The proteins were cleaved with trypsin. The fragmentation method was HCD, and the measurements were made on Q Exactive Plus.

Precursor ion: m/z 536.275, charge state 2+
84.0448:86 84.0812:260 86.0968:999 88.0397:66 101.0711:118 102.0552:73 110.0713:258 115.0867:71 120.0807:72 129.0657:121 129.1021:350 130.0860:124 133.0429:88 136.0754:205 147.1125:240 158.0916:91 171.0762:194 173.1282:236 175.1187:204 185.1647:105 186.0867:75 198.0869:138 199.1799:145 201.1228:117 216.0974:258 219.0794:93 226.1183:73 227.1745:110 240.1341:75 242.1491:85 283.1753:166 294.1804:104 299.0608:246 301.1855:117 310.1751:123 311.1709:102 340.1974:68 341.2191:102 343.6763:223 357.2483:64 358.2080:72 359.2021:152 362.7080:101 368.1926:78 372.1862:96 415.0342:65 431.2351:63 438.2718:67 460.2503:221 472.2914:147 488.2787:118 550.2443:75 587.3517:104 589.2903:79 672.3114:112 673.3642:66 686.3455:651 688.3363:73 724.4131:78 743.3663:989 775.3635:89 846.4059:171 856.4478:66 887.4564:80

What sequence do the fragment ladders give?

Precursor record: m/z 536.275 | charge 2+ | neutral mass 1070.535 Da.

y series, reading in from the C-terminus, initial value water plus a proton (19.018):
y1 175.1187: +156.1009 = R
y3 359.2021: +184.0834 = tentatively P + S, order unknown
y4 460.2503: +101.0482 = T
y5 589.2903: +129.0400 = E
y6 686.3455: +97.0552 = P
y7 743.3663: +57.0208 = G
y8 856.4478: +113.0815 = L/I
Delta (MH+ - last y): 215.09 = tentatively N + T, or Q + S, order unknown

b-ion ladder, read starting at the N-terminus, from a single proton (1.007):
b ion 129.0657: +128.0584 = tentatively Q, or A + G, order unknown
b ion 216.0974: +87.0317 = S

So far the sequence reads [gap 128.0584]SLGPET[gap 184.0834]R, with masses in place of the unread parts. Read L as L or I.

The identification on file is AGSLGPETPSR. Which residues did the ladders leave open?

- AG: calculated 128.059, observed 128.0584
- PS: calculated 184.085, observed 184.0834
Calculated mass 1070.536 Da; observed 1070.535 Da.

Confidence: very strong
Peak labels:
m/z 84.0448: E-H2O immonium
m/z 86.0968: L/I immonium
m/z 101.0711: a2
m/z 102.0552: E immonium
m/z 129.0657: b2
m/z 158.0916: y1-NH3
m/z 173.1282: internal-SL-CO
m/z 175.1187: y1
m/z 198.0869: b3-H2O
m/z 201.1228: internal-SL
m/z 216.0974: b3
m/z 311.1709: b4-H2O
m/z 343.6763: y6^2
m/z 359.2021: y3
m/z 368.1926: b5-H2O
m/z 372.1862: y7^2
m/z 460.2503: y4
m/z 589.2903: y5
m/z 686.3455: y6
m/z 743.3663: y7
m/z 856.4478: y8